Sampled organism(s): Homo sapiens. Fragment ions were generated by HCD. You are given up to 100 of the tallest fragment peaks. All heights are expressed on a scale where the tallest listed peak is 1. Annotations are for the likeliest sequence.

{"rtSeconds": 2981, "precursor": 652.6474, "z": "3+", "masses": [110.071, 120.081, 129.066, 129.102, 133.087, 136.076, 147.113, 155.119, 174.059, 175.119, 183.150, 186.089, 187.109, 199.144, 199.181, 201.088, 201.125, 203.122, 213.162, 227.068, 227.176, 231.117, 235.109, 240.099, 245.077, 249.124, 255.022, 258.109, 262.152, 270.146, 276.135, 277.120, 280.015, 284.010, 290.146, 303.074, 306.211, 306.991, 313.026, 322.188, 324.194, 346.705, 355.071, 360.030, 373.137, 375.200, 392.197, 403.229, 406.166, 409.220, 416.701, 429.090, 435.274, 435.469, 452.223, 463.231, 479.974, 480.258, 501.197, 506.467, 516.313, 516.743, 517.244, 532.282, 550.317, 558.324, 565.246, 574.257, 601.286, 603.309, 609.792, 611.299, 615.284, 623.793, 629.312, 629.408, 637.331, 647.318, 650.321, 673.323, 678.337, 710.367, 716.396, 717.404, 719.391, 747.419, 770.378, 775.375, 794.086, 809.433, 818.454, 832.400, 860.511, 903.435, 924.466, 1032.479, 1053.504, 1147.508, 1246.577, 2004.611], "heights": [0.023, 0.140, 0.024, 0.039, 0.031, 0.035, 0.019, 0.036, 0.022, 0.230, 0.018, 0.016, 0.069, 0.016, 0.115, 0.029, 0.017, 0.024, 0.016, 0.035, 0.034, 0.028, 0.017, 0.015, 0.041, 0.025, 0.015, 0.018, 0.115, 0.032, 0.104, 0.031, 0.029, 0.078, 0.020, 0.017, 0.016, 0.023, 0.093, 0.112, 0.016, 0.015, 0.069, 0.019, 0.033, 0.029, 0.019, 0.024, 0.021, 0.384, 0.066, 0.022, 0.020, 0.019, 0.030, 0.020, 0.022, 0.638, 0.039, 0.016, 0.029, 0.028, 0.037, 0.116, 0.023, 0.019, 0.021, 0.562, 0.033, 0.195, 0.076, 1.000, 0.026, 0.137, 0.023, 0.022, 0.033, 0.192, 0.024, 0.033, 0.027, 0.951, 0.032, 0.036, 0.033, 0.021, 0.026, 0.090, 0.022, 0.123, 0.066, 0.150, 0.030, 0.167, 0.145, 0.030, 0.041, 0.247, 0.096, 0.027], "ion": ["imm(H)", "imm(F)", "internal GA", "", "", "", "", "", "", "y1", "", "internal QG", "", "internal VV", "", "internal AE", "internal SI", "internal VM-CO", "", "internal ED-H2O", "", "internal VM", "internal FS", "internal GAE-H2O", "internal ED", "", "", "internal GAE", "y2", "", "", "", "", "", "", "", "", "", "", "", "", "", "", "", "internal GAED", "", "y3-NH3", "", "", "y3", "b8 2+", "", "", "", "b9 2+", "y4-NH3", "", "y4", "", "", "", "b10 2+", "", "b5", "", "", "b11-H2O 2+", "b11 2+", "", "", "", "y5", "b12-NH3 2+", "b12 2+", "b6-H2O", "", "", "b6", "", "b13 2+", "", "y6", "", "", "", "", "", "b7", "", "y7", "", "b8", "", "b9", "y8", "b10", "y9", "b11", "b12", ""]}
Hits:
- PPHSIDQGAEDVVMAFSR, 99%
Monoisotopic mass: 1954.9207 Da
Precursor mass error: -0.2 ppm
Backbone bonds with an ion: 13 of 17
Taxon: Homo sapiens
Neutral mass: 1954.920 Da